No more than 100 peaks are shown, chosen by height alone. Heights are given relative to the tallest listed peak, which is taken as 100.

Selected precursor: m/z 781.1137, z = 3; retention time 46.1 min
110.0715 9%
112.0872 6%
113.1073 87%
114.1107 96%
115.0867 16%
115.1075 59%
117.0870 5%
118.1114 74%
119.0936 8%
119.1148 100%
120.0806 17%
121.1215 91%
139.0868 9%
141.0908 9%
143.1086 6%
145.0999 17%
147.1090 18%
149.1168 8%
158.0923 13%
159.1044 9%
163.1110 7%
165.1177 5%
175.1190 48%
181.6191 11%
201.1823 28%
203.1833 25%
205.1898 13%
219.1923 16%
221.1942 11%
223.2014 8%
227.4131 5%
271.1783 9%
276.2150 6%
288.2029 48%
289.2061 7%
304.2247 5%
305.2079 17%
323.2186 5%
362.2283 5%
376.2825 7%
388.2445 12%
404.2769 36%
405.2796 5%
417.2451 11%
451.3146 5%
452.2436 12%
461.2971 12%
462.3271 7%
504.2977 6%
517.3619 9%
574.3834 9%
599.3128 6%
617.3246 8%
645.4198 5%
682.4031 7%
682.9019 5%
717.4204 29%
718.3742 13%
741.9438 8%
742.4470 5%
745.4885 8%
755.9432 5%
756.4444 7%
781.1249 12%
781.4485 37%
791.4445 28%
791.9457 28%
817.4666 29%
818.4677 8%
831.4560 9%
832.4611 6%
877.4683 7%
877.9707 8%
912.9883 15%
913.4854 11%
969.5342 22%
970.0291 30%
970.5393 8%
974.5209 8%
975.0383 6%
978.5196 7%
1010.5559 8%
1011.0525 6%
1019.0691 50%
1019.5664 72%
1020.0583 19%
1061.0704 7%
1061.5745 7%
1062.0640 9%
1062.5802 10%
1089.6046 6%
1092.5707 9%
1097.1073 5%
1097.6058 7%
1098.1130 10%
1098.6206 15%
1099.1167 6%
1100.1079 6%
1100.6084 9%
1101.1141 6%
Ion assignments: 175.1190 (y1) | 288.2029 (y2) | 417.2451 (y3) | 617.3246 (y5) | 718.3742 (y6) | 831.4560 (y7) | 978.5196 (y8) | 1092.5707 (y9) | 877.4683 (y12++) | 912.9883 (y13++) | 969.5342 (y14++) | 404.2769 (b1) | 517.3619 (b2) | 645.4198 (b4) | 817.4666 (b5) | 682.4031 (b7++) | 755.9432 (b8++) | 158.0923 (y1-NH3) | 271.1783 (y2-NH3) | 599.3128 (y5-H2O) | 1019.0691 (b13-NH3++) | 376.2825 (a1) | 112.0872 (immonium R-NH3) | 113.1073 (tag reporter) | 114.1107 (tag reporter) | 115.1075 (tag reporter) | 118.1114 (tag reporter) | 119.1148 (tag reporter) | 121.1215 (tag reporter) | 289.2061 (y2 isotope) | 405.2796 (b1 isotope) | 682.9019 (b7++ isotope) | 756.4444 (b8++ isotope) | 818.4677 (b5 isotope) | 832.4611 (y7 isotope) | 877.9707 (y12++ isotope) | 913.4854 (y13++ isotope) | 970.0291 (y14++ isotope) | 970.5393 (y14++ 2nd isotope) | 1019.5664 (b13-NH3++ isotope)
Candidate peptides: {"[+304.2054]-VLAGD[+57.0215]K[+304.2054]NFITAEELR": "75%", "another sequence or form": "25%"}

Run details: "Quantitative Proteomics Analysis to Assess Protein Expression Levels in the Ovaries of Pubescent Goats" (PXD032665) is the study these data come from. organism=Capra hircus. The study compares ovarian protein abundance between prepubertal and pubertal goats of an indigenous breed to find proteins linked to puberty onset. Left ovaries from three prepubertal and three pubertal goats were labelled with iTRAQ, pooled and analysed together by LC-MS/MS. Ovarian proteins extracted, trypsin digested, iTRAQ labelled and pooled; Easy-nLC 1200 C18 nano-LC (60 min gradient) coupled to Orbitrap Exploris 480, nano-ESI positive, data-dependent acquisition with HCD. The proteins were cleaved with trypsin.